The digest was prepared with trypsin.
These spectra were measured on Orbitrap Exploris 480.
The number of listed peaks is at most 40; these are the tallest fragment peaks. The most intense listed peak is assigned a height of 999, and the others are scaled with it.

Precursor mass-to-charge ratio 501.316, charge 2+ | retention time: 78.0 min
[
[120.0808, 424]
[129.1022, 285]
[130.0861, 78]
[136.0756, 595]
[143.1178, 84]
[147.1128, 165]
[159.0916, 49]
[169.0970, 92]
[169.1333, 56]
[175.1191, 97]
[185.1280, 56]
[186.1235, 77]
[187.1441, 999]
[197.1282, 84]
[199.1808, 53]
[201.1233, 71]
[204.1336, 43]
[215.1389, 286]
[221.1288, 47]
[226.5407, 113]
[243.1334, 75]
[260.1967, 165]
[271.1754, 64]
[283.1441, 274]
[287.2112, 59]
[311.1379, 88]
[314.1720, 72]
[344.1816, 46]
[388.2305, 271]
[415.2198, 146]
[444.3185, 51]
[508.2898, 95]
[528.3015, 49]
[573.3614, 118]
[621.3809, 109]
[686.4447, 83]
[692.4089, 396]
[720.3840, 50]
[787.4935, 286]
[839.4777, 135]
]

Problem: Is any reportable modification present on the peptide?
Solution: None to report.

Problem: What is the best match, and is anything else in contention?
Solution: TLTIEAILK
Certainty: 0.99

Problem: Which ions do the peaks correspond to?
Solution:
129.1022 y1-H2O
130.0861 y1-NH3
147.1128 y1
187.1441 a2
197.1282 b2-H2O
215.1389 b2
260.1967 y2
314.1720 IEA internal
344.1816 TIE internal
415.2198 TIEA internal
444.3185 y4
573.3614 y5
686.4447 y6
787.4935 y7

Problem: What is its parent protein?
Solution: Rad50/SbcC-type AAA domain-containing protein (Ferpe_1483, H9UDF9), residues 37 to 45.

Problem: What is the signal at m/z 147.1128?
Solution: Assignment for m/z 147.1128: y1, i.e. the last residue (K), charge 1+.

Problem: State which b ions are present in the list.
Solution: b2.

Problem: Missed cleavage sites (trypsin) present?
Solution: Missed sites: 0.